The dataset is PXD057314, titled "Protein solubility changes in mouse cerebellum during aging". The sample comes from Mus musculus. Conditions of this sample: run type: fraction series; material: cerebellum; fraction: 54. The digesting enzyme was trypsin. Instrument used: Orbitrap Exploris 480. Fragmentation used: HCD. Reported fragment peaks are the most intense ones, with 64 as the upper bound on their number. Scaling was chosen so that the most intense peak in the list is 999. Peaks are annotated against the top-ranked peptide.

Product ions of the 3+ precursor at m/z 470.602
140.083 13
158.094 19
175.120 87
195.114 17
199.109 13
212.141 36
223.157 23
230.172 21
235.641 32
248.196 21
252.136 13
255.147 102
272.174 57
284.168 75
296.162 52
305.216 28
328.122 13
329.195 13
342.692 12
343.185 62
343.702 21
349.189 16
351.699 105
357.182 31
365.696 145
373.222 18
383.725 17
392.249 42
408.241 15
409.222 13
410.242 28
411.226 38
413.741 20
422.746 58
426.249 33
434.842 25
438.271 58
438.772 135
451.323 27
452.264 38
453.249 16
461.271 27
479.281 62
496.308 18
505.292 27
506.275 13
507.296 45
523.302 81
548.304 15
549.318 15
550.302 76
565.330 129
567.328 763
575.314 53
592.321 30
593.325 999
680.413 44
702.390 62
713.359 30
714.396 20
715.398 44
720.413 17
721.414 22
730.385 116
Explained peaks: 158.09 y1-NH3, 175.12 y1, 195.11 int. PP, 199.11 int. PT, 235.64 y4^2, 255.15 y2-NH3, 272.17 y2, 284.17 y5^2, 296.16 int. PPT, 305.22 cleaved tag, 357.18 b4-NH3^2, 365.70 b4^2, 373.22 y3, 392.25 b1, 452.26 y4-H2O, 453.25 y4-NH3, 461.27 b2-H2O, 479.28 b2, 549.32 y5-H2O, 550.30 y5-NH3, 565.33 a3, 567.33 y5, 575.31 b3-H2O, 593.33 b3, 680.41 y6, 702.39 a4, 713.36 b4-NH3, 730.39 b4
Plausible peptides:
#1 (+304.21)-SSNHLPPTPR, probability 0.99
PTMs: a TMTpro tag on the N-terminus
Bonds covered: 9 of 9
From protein: Caskin-1 (Caskin1, Q6P9K8)
Position in protein: 683-692
Organism: Mus musculus